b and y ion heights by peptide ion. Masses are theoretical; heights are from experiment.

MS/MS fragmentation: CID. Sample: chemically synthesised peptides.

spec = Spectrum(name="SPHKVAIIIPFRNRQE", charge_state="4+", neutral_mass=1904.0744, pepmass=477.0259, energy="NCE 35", msms={148.06: (1, "y1"), 150.75: (1, "b4^3"), 185.09: (8, "b2"), 207.46: (1, "b6^3"), 216.61: (1, "y3^2"), 225.63: (1, "b4^2"), 245.15: (1, "b7^3"), 273.64: (1, "y4^2"), 275.16: (8, "b5^2"), 276.12: (1, "y2"), 282.84: (1, "b8^3"), 310.68: (9, "b6^2"), 316.17: (7, "y7^3"), 320.54: (1, "b9^3"), 322.15: (2, "b3"), 351.69: (3, "y5^2"), 353.86: (9, "y8^3"), 367.22: (33, "b7^2"), 391.56: (3, "y9^3"), 425.22: (4, "y6^2"), 429.25: (7, "y10^3"), 450.25: (3, "b4"), 452.93: (2, "y11^3"), 453.95: (1, "b12^3"), 473.75: (1, "y7^2"), 480.31: (4, "b9^2"), 528.83: (13, "b10^2"), 546.26: (4, "y4"), 549.31: (11, "b5"), 586.68: (100, "b15^3"), 586.83: (100, "y9^2"), 602.37: (4, "b11^2"), 620.35: (7, "b6"), 643.37: (33, "y10^2"), 678.89: (31, "y11^2"), 680.42: (5, "b12^2"), 702.36: (1, "y5"), 728.43: (18, "y12^2"), 733.44: (7, "b7"), 737.44: (1, "b13^2"), 792.47: (3, "y13^2"), 815.49: (1, "b14^2"), 846.52: (4, "b8"), 849.43: (1, "y6"), 879.52: (1, "b15^2"), 946.49: (1, "y7"), 959.60: (1, "b9")})

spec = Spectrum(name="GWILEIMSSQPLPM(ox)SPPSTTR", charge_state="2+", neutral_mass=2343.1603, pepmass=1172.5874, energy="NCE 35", msms={357.19: (1, "b3"), 377.21: (2, "y3"), 470.28: (2, "b4"), 561.30: (2, "y5"), 599.32: (3, "b5"), 600.31: (2, "y11^2"), 658.35: (25, "y6"), 664.34: (1, "y12^2"), 712.40: (9, "b6"), 745.38: (12, "y7"), 751.37: (4, "y14^2"), 843.44: (14, "b7"), 873.43: (1, "y16^2"), 892.42: (3, "y8"), 930.48: (16, "b8"), 937.95: (2, "y17^2"), 989.47: (100, "y9"), 994.49: (5, "y18^2"), 1017.51: (11, "b9"), 1102.56: (5, "y10"), 1144.08: (6, "y20^2"), 1145.57: (39, "b10"), 1199.61: (92, "y11"), 1242.62: (3, "b11"), 1327.67: (19, "y12"), 1355.70: (32, "b12"), 1414.70: (10, "y13"), 1452.76: (2, "b13"), 1501.73: (20, "y14"), 1599.79: (6, "b14"), 1632.77: (7, "y15"), 1686.82: (12, "b15"), 1745.86: (2, "y16"), 1783.88: (1, "b16"), 1874.90: (1, "y17"), 1880.93: (1, "b17"), 1967.96: (1, "b18")})

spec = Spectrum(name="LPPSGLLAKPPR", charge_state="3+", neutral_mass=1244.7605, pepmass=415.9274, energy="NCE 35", msms={175.12: (1, "y1"), 185.12: (1, "y3^2"), 211.14: (12, "b2"), 249.16: (1, "y4^2"), 272.17: (1, "y2"), 308.20: (1, "b3"), 341.22: (1, "y6^2"), 369.22: (1, "y3"), 395.23: (1, "b4"), 397.77: (1, "y7^2"), 426.28: (1, "y8^2"), 439.28: (1, "b9^2"), 452.25: (1, "b5"), 469.79: (1, "y9^2"), 487.81: (1, "b10^2"), 497.32: (1, "y4"), 518.32: (100, "y10^2"), 536.33: (1, "b11^2"), 565.33: (1, "b6"), 566.85: (10, "y11^2"), 568.36: (2, "y5"), 678.42: (1, "b7"), 681.44: (1, "y6"), 749.46: (1, "b8"), 877.55: (1, "b9")})

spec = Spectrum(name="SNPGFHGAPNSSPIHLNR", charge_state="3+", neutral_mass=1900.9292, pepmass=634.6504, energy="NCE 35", msms={201.63: (1, "y3^2"), 202.08: (1, "b2"), 270.16: (2, "y4^2"), 289.16: (1, "y2"), 299.14: (1, "b3"), 326.70: (1, "y5^2"), 349.16: (1, "b7^2"), 356.16: (1, "b4"), 375.22: (7, "y6^2"), 384.67: (1, "b8^2"), 402.25: (3, "y3"), 418.74: (1, "y7^2"), 433.20: (1, "b9^2"), 462.26: (1, "y8^2"), 490.22: (1, "b10^2"), 503.22: (2, "b5"), 519.28: (1, "y9^2"), 533.74: (1, "b11^2"), 539.30: (6, "y4"), 567.80: (100, "y10^2"), 577.25: (3, "b12^2"), 603.32: (4, "y11^2"), 625.78: (6, "b13^2"), 631.83: (1, "y12^2"), 640.28: (1, "b6"), 652.39: (1, "y5"), 682.32: (1, "b14^2"), 697.31: (1, "b7"), 700.36: (11, "y13^2"), 749.44: (14, "y6"), 750.85: (6, "b15^2"), 768.34: (3, "b8"), 773.90: (3, "y14^2"), 802.41: (4, "y15^2"), 807.39: (2, "b16^2"), 836.47: (2, "y7"), 850.93: (18, "y16^2"), 864.42: (1, "b17^2"), 865.40: (1, "b9"), 923.51: (1, "y8"), 979.44: (1, "b10"), 1037.55: (1, "y9"), 1066.47: (1, "b11"), 1134.60: (1, "y10"), 1153.50: (2, "b12"), 1205.64: (1, "y11"), 1262.66: (1, "y12"), 1363.64: (1, "b14")})

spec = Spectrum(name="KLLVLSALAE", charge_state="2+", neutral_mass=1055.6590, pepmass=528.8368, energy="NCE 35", msms={148.06: (1, "y1"), 219.10: (38, "y2"), 242.19: (2, "b2"), 284.22: (1, "b5^2"), 327.73: (1, "b6^2"), 332.18: (10, "y3"), 355.27: (10, "b3"), 363.25: (2, "b7^2"), 403.22: (9, "y4"), 454.34: (55, "b4"), 455.31: (45, "b9^2"), 490.25: (51, "y5"), 567.42: (78, "b5"), 603.33: (45, "y6"), 654.45: (15, "b6"), 702.40: (13, "y7"), 725.49: (26, "b7"), 815.49: (3, "y8"), 838.58: (90, "b8"), 909.61: (100, "b9"), 928.57: (1, "y9")})

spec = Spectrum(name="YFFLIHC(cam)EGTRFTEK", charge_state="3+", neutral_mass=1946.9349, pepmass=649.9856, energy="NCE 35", msms={189.11: (1, "y3^2"), 276.16: (2, "y2"), 311.14: (11, "b2"), 340.69: (1, "y5^2"), 377.20: (1, "y3"), 391.21: (4, "y6^2"), 411.22: (2, "b6^2"), 458.21: (9, "b3"), 484.25: (2, "y8^2"), 524.27: (2, "y4"), 555.76: (4, "b8^2"), 564.26: (9, "y9^2"), 571.29: (7, "b4"), 584.27: (7, "b9^2"), 632.79: (60, "y10^2"), 680.37: (3, "y5"), 684.38: (3, "b5"), 689.33: (26, "y11^2"), 712.84: (2, "b11^2"), 745.87: (16, "y12^2"), 781.42: (5, "y6"), 786.38: (3, "b12^2"), 819.41: (100, "y13^2"), 821.43: (3, "b6"), 838.44: (2, "y7"), 892.94: (15, "y14^2"), 901.42: (10, "b14^2"), 967.48: (1, "y8"), 1110.51: (2, "b8"), 1127.52: (1, "y9"), 1167.53: (1, "b9"), 1264.57: (1, "y10"), 1268.58: (1, "b10")})

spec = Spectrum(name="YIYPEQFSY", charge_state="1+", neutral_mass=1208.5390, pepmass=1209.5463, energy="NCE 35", msms={416.18: (1, "y3"), 440.22: (1, "b3"), 537.27: (1, "b4"), 544.24: (3, "y4"), 666.31: (2, "b5"), 673.28: (1, "y5"), 770.34: (100, "y6"), 794.37: (10, "b6"), 933.40: (72, "y7"), 941.44: (29, "b7"), 1028.47: (14, "b8"), 1046.48: (1, "y8")})

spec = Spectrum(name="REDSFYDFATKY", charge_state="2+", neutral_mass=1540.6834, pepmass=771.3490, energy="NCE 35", msms={286.15: (1, "b2"), 310.18: (10, "y2"), 399.67: (1, "b6^2"), 401.18: (14, "b3"), 411.22: (10, "y3"), 454.21: (1, "y7^2"), 457.19: (1, "b7^2"), 482.26: (5, "y4"), 488.21: (2, "b4"), 530.72: (3, "b8^2"), 566.24: (5, "b9^2"), 571.26: (1, "y9^2"), 616.76: (10, "b10^2"), 628.78: (1, "y10^2"), 629.33: (35, "y5"), 635.28: (7, "b5"), 680.81: (2, "b11^2"), 693.30: (1, "y11^2"), 744.36: (5, "y6"), 798.34: (14, "b6"), 907.42: (2, "y7"), 913.37: (100, "b7"), 1054.49: (1, "y8"), 1060.44: (30, "b8"), 1131.47: (78, "b9"), 1141.52: (16, "y9"), 1232.52: (72, "b10"), 1256.55: (2, "y10"), 1360.62: (4, "b11"), 1385.59: (1, "y11")})

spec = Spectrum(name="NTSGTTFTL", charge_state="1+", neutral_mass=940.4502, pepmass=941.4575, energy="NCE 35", msms={303.13: (1, "b3"), 360.15: (1, "b4"), 380.22: (3, "y3"), 461.20: (13, "b5"), 481.27: (8, "y4"), 562.25: (25, "b6"), 582.31: (8, "y5"), 639.33: (24, "y6"), 709.32: (100, "b7"), 726.37: (62, "y7"), 810.36: (93, "b8"), 827.41: (19, "y8")})